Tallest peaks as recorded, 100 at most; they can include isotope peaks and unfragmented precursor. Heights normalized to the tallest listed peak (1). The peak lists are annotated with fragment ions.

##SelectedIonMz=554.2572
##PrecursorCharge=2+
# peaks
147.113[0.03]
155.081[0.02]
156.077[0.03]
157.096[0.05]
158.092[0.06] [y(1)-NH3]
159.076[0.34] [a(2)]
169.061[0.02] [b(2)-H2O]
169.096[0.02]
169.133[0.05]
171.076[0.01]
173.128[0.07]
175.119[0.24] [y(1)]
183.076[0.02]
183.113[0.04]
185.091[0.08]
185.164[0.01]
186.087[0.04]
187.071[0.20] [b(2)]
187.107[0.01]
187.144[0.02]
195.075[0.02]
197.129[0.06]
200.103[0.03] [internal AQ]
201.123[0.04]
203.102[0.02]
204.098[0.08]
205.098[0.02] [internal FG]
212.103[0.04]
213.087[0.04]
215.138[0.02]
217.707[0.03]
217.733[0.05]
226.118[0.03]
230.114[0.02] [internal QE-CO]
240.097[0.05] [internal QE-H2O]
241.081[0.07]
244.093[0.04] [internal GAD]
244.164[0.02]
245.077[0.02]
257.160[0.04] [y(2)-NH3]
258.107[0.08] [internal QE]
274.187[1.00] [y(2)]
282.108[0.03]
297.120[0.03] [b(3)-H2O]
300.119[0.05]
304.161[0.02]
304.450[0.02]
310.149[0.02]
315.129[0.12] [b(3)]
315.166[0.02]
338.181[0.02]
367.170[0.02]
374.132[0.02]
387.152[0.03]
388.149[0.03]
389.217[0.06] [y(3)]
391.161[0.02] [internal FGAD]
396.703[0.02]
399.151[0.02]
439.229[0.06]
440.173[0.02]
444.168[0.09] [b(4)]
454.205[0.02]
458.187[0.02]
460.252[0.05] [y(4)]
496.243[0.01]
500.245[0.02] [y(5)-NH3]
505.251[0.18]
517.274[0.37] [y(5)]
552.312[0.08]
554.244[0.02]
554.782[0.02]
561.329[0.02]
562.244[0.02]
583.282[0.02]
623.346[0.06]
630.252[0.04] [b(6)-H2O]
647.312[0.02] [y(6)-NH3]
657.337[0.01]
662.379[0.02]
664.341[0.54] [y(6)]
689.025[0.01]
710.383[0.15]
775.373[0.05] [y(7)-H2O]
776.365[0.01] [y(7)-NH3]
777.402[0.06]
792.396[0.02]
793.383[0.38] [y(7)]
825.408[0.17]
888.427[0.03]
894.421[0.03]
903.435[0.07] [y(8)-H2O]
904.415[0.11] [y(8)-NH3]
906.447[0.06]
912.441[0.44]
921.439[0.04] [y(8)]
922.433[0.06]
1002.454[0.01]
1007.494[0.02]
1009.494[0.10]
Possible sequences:
1. DAQEFGADVR | very strong, 99%
Mods: none
Chemical formula: C46H70N14O18
Monoisotopic mass: 1106.4993 Da
Explained intensity: 57%
Bonds covered: 8 of 9
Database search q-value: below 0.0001
Source protein: Bromodomain-containing protein 4 (BRD4, O60885)
Position in protein: 414-423
Taxon: Homo sapiens
Order not shown by the fragments: D1-A2

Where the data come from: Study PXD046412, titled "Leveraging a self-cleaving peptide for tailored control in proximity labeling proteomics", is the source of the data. Taxonomy: Homo sapiens. The digest was prepared with trypsin. The data come from Q Exactive HF. Charge deconvolution was applied to those fragments whose charge was readable.